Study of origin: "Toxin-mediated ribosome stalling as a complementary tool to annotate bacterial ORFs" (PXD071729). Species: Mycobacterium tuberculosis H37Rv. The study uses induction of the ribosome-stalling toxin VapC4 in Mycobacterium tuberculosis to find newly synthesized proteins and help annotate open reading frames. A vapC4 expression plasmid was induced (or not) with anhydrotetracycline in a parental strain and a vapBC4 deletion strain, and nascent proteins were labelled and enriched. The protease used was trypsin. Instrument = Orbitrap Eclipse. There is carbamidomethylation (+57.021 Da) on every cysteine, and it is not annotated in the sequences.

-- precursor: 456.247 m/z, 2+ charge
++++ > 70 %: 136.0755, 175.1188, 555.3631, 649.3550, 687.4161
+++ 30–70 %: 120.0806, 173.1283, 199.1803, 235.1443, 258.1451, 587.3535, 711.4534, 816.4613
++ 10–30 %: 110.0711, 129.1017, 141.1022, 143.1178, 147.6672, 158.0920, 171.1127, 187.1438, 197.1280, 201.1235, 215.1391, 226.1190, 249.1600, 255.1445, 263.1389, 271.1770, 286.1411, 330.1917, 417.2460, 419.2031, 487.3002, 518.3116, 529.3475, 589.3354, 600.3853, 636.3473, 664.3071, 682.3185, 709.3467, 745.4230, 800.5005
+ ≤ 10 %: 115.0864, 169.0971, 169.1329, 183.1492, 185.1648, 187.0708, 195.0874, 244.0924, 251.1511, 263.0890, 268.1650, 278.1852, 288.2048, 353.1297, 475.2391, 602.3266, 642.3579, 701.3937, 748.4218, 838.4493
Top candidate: YVMMVLR (99%)
Elemental formula: C41H70N10O9S2 | Share of listed intensity explained: 26% | Backbone bonds with an ion: 5 of 6 | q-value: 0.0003 | Precursor neutral mass: 910.479 Da
Peak labels:
immonium Y: 136.0755
y1-NH3: 158.0920
y1: 175.1188
a2: 235.1443
b2: 263.1389
y2-NH3: 271.1770
y2: 288.2048
int MMVL: 475.2391
y4: 518.3116
y5: 649.3550
y6: 748.4218